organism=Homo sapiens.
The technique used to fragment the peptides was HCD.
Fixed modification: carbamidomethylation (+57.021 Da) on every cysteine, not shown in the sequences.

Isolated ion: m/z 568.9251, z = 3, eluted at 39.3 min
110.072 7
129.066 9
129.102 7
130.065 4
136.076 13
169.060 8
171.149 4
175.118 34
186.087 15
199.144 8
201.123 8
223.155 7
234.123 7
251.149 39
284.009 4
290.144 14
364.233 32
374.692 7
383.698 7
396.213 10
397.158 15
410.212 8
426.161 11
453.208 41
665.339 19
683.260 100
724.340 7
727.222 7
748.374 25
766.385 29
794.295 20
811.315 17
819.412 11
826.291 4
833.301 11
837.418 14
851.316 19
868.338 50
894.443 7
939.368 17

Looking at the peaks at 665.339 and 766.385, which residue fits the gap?
The match is threonine (T): gap 101.046, residue mass 101.048.

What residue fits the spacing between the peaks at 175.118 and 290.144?
With a residue mass of 115.027, aspartate (D) matches the gap of 115.026.

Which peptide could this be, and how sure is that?
LHIWDTAGQDDYDR, secure

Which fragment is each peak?
Imm-H 110.07
int(AG) 129.07
Imm-Y 136.08
y(1) 175.12
int(GQ) 186.09
a(2) 223.16
b(2) 251.15
y(2) 290.14
b(3) 364.23
b(6)-H2O²⁺ 374.69
b(6)²⁺ 383.70
y(6)-H2O²⁺ 397.16
b(7)-H2O²⁺ 410.21
y(7)-NH3²⁺ 426.16
y(3) 453.21
b(5) 665.34
y(5) 683.26
b(6)-H2O 748.37
b(6) 766.39
y(6)-NH3 794.30
y(6) 811.32
b(7)-H2O 819.41
b(7) 837.42
y(7)-NH3 851.32
y(7) 868.34
b(8) 894.44
y(8) 939.37

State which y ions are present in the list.
y1, y2, y3, y5, y6, y7 and y8.

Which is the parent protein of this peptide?
Rho-related GTP-binding protein RhoD (RHOD, O00212), residues 67 to 80.

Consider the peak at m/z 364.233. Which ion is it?
That's b(3) at m/z 364.233, in other words the first 3 residues (LHI), charge 1+.